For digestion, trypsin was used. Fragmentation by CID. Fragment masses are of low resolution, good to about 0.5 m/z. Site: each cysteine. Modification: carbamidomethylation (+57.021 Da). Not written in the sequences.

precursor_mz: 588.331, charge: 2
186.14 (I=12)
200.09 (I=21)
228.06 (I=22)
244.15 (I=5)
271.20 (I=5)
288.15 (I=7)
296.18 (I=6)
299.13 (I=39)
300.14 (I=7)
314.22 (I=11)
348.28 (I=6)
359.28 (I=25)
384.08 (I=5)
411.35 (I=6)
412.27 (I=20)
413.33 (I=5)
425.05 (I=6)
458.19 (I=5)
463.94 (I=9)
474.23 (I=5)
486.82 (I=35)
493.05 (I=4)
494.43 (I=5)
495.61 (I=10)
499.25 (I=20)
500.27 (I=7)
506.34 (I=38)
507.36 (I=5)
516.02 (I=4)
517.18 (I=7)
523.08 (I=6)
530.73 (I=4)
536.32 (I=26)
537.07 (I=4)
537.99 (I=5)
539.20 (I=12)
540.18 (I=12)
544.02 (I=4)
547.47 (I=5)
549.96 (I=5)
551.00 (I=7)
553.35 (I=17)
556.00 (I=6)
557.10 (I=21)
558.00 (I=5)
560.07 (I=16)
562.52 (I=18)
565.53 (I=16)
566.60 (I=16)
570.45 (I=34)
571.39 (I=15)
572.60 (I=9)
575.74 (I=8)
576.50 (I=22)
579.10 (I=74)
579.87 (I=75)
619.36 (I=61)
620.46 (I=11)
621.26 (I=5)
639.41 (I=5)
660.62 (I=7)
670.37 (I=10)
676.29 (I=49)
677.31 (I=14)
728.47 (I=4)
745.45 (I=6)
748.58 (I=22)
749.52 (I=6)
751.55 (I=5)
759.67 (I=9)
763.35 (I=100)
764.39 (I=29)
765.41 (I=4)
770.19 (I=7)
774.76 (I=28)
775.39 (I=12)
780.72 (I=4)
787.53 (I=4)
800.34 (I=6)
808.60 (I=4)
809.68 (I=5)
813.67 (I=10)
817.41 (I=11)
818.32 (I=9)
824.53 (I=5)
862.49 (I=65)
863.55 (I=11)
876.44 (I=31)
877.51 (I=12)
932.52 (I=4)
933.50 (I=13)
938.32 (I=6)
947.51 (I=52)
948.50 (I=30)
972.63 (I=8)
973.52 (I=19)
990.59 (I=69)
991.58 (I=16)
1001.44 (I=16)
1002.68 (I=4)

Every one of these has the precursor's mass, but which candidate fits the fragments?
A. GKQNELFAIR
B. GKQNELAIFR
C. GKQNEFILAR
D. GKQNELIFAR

Which one? A, GKQNELFAIR. b and y ions matched to peaks: 15 for A, 12 for B, 12 for C and 12 for D.

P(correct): 99%
What each peak is: parent-H2O++ = 579.10 | y8 = 990.59 | y7 = 862.49 | y5 = 619.36 | y4 = 506.34 | y3 = 359.28 | y6 = 748.58 | y8 13C = 991.58 | y9++ = 560.07 | b9 = 1001.44 | b5-H2O = 539.20 | b2 = 186.14 | y7 13C = 863.55 | b7 = 817.41 | b3 = 314.22 | y5 13C = 620.46 | b6 = 670.37 | y8-H2O = 972.63 | y2 = 288.15 | y6 13C = 749.52 | b4-NH3 = 411.35 | b3-H2O = 296.18 | b7-NH3 = 800.34 | y2-NH3 = 271.20 | y4 13C = 507.36